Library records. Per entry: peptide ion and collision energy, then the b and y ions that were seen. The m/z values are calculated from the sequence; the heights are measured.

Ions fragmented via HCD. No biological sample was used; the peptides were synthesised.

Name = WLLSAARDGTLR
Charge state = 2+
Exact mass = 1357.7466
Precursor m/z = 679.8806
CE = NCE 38
* peak_mz = 175.119, I = 100, label = y1
* peak_mz = 288.203, I = 7, label = y2
* peak_mz = 300.171, I = 70, label = b2
* peak_mz = 389.251, I = 4, label = y3
* peak_mz = 413.255, I = 7, label = b3
* peak_mz = 430.241, I = 7, label = y8(2+)
* peak_mz = 446.272, I = 97, label = y4
* peak_mz = 473.757, I = 9, label = y9(2+)
* peak_mz = 530.299, I = 13, label = y10(2+)
* peak_mz = 561.299, I = 17, label = y5
* peak_mz = 571.324, I = 2, label = b5
* peak_mz = 586.841, I = 16, label = y11(2+)
* peak_mz = 788.437, I = 3, label = y7
* peak_mz = 798.462, I = 5, label = b7
* peak_mz = 913.489, I = 43, label = b8
* peak_mz = 946.506, I = 5, label = y9
* peak_mz = 1059.591, I = 7, label = y10
* peak_mz = 1071.558, I = 9, label = b10
* peak_mz = 1184.642, I = 14, label = b11

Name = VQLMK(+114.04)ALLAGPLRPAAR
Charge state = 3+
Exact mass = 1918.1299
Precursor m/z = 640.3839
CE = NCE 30
* peak_mz = 175.119, I = 6, label = y1
* peak_mz = 228.134, I = 41, label = b2
* peak_mz = 341.218, I = 14, label = b3
* peak_mz = 342.219, I = 2, label = y6(2+)
* peak_mz = 414.246, I = 2, label = y4
* peak_mz = 419.256, I = 7, label = y8(2+)
* peak_mz = 454.775, I = 6, label = y9(2+)
* peak_mz = 472.259, I = 1, label = b4
* peak_mz = 511.317, I = 10, label = y10(2+)
* peak_mz = 567.859, I = 16, label = y11(2+)
* peak_mz = 603.378, I = 51, label = y12(2+)
* peak_mz = 714.397, I = 1, label = b5
* peak_mz = 724.446, I = 44, label = y13(2+)
* peak_mz = 789.967, I = 59, label = y14(2+)
* peak_mz = 837.505, I = 1, label = y8
* peak_mz = 846.509, I = 100, label = y15(2+)
* peak_mz = 910.538, I = 6, label = y16(2+)

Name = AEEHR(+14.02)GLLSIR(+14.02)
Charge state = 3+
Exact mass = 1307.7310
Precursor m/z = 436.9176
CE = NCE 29
* peak_mz = 189.135, I = 11, label = y1
* peak_mz = 201.087, I = 19, label = b2
* peak_mz = 302.219, I = 3, label = y2
* peak_mz = 319.156, I = 3, label = b5(2+)
* peak_mz = 347.667, I = 4, label = b6(2+)
* peak_mz = 389.251, I = 20, label = y3
* peak_mz = 404.209, I = 6, label = b7(2+)
* peak_mz = 421.782, I = 15, label = y7(2+)
* peak_mz = 460.751, I = 2, label = b8(2+)
* peak_mz = 490.312, I = 65, label = y8(2+)
* peak_mz = 502.335, I = 14, label = y4
* peak_mz = 554.833, I = 100, label = y9(2+)
* peak_mz = 615.419, I = 2, label = y5
* peak_mz = 619.354, I = 57, label = y10(2+)
* peak_mz = 672.440, I = 10, label = y6
* peak_mz = 807.411, I = 2, label = b7

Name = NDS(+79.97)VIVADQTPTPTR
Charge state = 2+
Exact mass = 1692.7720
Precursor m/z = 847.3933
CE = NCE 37
* peak_mz = 175.119, I = 26, label = y1
* peak_mz = 230.077, I = 20, label = b2
* peak_mz = 373.219, I = 18, label = y3
* peak_mz = 397.076, I = 9, label = b3
* peak_mz = 571.320, I = 41, label = y5
* peak_mz = 609.228, I = 6, label = b5
* peak_mz = 672.367, I = 18, label = y6
* peak_mz = 800.426, I = 63, label = y7
* peak_mz = 915.453, I = 38, label = y8
* peak_mz = 986.490, I = 96, label = y9
* peak_mz = 1085.559, I = 100, label = y10
* peak_mz = 1198.643, I = 53, label = y11
* peak_mz = 1297.711, I = 9, label = y12

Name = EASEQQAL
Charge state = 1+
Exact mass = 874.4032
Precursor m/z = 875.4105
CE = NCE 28
* peak_mz = 132.102, I = 16, label = y1
* peak_mz = 201.087, I = 21, label = b2
* peak_mz = 203.139, I = 27, label = y2
* peak_mz = 288.119, I = 22, label = b3
* peak_mz = 331.198, I = 48, label = y3
* peak_mz = 417.162, I = 40, label = b4
* peak_mz = 459.256, I = 37, label = y4
* peak_mz = 545.220, I = 79, label = b5
* peak_mz = 673.279, I = 100, label = b6
* peak_mz = 675.331, I = 9, label = y6
* peak_mz = 744.316, I = 96, label = b7

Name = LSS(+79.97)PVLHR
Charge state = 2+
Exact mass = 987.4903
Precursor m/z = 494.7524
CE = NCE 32
* peak_mz = 175.119, I = 29, label = y1
* peak_mz = 201.123, I = 12, label = b2
* peak_mz = 262.669, I = 2, label = y4(2+)
* peak_mz = 311.195, I = 72, label = y5(2+)
* peak_mz = 312.178, I = 30, label = y2
* peak_mz = 368.122, I = 10, label = b3
* peak_mz = 394.694, I = 5, label = y6(2+)
* peak_mz = 425.262, I = 86, label = y3
* peak_mz = 438.210, I = 6, label = y7(2+)
* peak_mz = 524.330, I = 29, label = y4
* peak_mz = 564.243, I = 2, label = b5
* peak_mz = 621.383, I = 100, label = y5
* peak_mz = 788.381, I = 4, label = y6
* peak_mz = 875.414, I = 6, label = y7

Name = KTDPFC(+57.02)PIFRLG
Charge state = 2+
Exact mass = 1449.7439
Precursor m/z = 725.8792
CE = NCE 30
* peak_mz = 189.123, I = 2, label = y2
* peak_mz = 230.150, I = 8, label = b2
* peak_mz = 345.177, I = 57, label = b3
* peak_mz = 345.224, I = 5, label = y3
* peak_mz = 431.734, I = 2, label = y7(2+)
* peak_mz = 492.293, I = 6, label = y4
* peak_mz = 553.794, I = 17, label = y9(2+)
* peak_mz = 589.298, I = 3, label = b5
* peak_mz = 605.377, I = 2, label = y5
* peak_mz = 611.308, I = 5, label = y10(2+)
* peak_mz = 631.821, I = 6, label = b10(2+)
* peak_mz = 688.363, I = 3, label = b11(2+)
* peak_mz = 702.430, I = 46, label = y6
* peak_mz = 749.329, I = 6, label = b6
* peak_mz = 862.460, I = 20, label = y7
* peak_mz = 959.466, I = 3, label = b8
* peak_mz = 1009.529, I = 8, label = y8
* peak_mz = 1106.582, I = 100, label = y9
* peak_mz = 1221.609, I = 15, label = y10
* peak_mz = 1322.656, I = 13, label = y11

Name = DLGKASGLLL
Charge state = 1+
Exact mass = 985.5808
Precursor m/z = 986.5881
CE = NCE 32
* peak_mz = 229.118, I = 26, label = b2
* peak_mz = 245.186, I = 5, label = y2
* peak_mz = 286.140, I = 10, label = b3
* peak_mz = 414.235, I = 25, label = b4
* peak_mz = 485.272, I = 100, label = b5
* peak_mz = 572.304, I = 37, label = b6
* peak_mz = 573.361, I = 4, label = y6
* peak_mz = 629.325, I = 24, label = b7
* peak_mz = 701.456, I = 12, label = y7
* peak_mz = 742.409, I = 53, label = b8
* peak_mz = 758.477, I = 15, label = y8
* peak_mz = 855.493, I = 35, label = b9
* peak_mz = 871.561, I = 7, label = y9

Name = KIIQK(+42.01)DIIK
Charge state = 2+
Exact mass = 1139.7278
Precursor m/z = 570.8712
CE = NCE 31
* peak_mz = 147.113, I = 34, label = y1
* peak_mz = 242.186, I = 16, label = b2
* peak_mz = 260.197, I = 18, label = y2
* peak_mz = 327.221, I = 1, label = b5(2+)
* peak_mz = 355.270, I = 10, label = b3
* peak_mz = 373.281, I = 13, label = y3
* peak_mz = 384.734, I = 9, label = b6(2+)
* peak_mz = 393.740, I = 1, label = y6(2+)
* peak_mz = 450.282, I = 5, label = y7(2+)
* peak_mz = 483.329, I = 3, label = b4
* peak_mz = 488.308, I = 9, label = y4
* peak_mz = 653.434, I = 3, label = b5
* peak_mz = 658.413, I = 21, label = y5
* peak_mz = 768.461, I = 34, label = b6
* peak_mz = 786.472, I = 31, label = y6
* peak_mz = 881.545, I = 31, label = b7
* peak_mz = 899.556, I = 100, label = y7
* peak_mz = 994.630, I = 14, label = b8
* peak_mz = 1012.640, I = 34, label = y8